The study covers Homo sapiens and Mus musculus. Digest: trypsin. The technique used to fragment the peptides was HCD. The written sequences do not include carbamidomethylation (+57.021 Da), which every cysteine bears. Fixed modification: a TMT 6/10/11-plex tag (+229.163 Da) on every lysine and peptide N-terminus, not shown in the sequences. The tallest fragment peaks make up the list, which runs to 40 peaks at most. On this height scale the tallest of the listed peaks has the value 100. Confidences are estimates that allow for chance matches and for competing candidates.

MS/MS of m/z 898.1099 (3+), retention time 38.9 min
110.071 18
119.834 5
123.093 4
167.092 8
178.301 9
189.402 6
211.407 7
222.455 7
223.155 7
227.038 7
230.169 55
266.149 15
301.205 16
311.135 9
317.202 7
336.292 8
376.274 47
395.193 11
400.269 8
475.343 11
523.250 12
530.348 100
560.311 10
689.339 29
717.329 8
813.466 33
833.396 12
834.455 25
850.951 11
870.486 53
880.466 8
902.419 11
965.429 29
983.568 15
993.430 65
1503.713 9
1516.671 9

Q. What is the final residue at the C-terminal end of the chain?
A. Lysine, K.

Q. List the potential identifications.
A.
1. AVCESGCPPAEQGHLGPGEPGK | very strong, 99%

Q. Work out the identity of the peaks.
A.
110.071 imm. H
230.169 whole tag
266.149 PPA internal
301.205 b1
376.274 y1
395.193 PPAE internal
400.269 b2
523.250 PPAEQ internal
530.348 y3
560.311 b3
689.339 b4
813.466 y6
833.396 b6
870.486 y7
965.429 a7
983.568 y8
993.430 b7

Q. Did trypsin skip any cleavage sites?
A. It has none.

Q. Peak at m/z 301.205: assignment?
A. m/z 301.205 is assigned as b1, that is, the first residue (A), charge 1+.

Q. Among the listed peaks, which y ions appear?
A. y1, y3, y6, y7 and y8.

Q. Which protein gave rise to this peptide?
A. Myelin transcription factor 1 (Myt1, Q8CFC2, Mus musculus), residues 396 to 417.